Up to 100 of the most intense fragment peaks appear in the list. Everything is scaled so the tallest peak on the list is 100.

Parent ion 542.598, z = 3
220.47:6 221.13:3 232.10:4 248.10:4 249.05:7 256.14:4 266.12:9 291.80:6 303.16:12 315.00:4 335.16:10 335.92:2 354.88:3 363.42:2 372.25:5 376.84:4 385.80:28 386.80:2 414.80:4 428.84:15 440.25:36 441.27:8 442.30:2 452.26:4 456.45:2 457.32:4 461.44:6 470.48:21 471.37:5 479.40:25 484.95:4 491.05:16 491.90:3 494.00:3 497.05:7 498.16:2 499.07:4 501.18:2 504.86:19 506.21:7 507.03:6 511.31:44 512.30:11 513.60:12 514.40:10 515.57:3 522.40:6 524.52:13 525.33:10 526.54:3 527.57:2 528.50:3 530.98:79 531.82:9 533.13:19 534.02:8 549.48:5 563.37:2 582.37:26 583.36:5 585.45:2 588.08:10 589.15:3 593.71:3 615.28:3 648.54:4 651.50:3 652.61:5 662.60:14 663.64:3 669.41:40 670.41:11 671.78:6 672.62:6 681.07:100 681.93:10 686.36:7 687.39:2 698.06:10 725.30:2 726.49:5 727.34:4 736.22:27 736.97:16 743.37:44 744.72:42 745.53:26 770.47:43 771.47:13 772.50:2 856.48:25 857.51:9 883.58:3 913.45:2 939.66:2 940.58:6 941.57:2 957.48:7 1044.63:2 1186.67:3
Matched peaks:
* 681.07 = y14²⁺
* 743.37 = b7
* 511.31 = y5
* 770.47 = y8
* 744.72 = y15²⁺
* 669.41 = y7
* 440.25 = y4
* 385.80 = y8²⁺
* 582.37 = y6
* 479.40 = b9²⁺
* 856.48 = b8
* 428.84 = b8²⁺
* 662.60 = b13²⁺
* 771.47 = y8 isotope
* 303.16 = y3
* 670.41 = y7 isotope
* 512.30 = y5 isotope
* 698.06 = b14²⁺
* 588.08 = y12²⁺
* 266.12 = b2
* 857.51 = b8 isotope
* 441.27 = y4 isotope
* 686.36 = b6
* 957.48 = b9
* 940.58 = y10
* 583.36 = y6 isotope
* 452.26 = b4
* 232.10 = y2
* 1186.67 = b12
* 615.28 = b5
* 883.58 = y9
* 941.57 = y10 isotope
* 687.39 = b6 isotope
* 1044.63 = b10
Assignment: HQGEYAGITSAAHAGR, probability 99%
PTMs: none | Bond coverage: 13 of 15 | Cleavage: one end was not made by the enzyme | Order taken from the database: G3-E4, G15-R16

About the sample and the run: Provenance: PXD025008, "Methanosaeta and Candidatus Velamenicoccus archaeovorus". Experimental condition: run type: fraction series; organism: Methanosaeta and Candidatus Velamenicoccus archaeovorus (enrichment culture); material: cells; medium: methanogenic medium with limonene as carbon source; fraction: gel slice 10. Protease for the digest: trypsin. Instrument: LTQ Orbitrap Velos; fragmentation: CID. Fragment masses are of low resolution, good to about 0.5 m/z.